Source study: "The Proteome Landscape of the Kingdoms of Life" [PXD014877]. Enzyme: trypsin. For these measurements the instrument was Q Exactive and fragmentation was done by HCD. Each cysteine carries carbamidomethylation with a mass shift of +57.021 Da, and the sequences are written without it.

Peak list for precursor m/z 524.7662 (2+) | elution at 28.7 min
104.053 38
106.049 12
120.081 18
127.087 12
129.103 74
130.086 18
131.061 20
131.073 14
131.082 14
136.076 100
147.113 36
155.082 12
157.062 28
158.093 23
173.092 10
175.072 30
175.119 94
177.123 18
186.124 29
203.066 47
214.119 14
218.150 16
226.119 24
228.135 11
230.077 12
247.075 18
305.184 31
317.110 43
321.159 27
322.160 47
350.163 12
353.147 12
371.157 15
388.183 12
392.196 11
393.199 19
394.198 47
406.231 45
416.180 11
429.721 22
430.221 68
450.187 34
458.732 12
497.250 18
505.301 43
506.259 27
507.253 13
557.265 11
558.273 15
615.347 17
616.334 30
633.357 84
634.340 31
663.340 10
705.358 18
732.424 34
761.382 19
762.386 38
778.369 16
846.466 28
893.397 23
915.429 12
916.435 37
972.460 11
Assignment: SDNVQVTSAK, probability 99%
Mods: none
Matched intensity: 34%
Backbone bonds with an ion: 8 of 9
Matched peaks: {"y6": 633.36, "y1-H2O": 129.10, "b2": 203.07, "y4": 406.23, "y5": 505.30, "b3": 317.11, "y1": 147.11, "y7": 732.42, "y3": 305.18, "a2": 175.07, "y6-NH3": 616.33, "y8": 846.47, "y1-NH3": 130.09, "y6-H2O": 615.35, "y2": 218.15, "a4": 388.18, "b4": 416.18}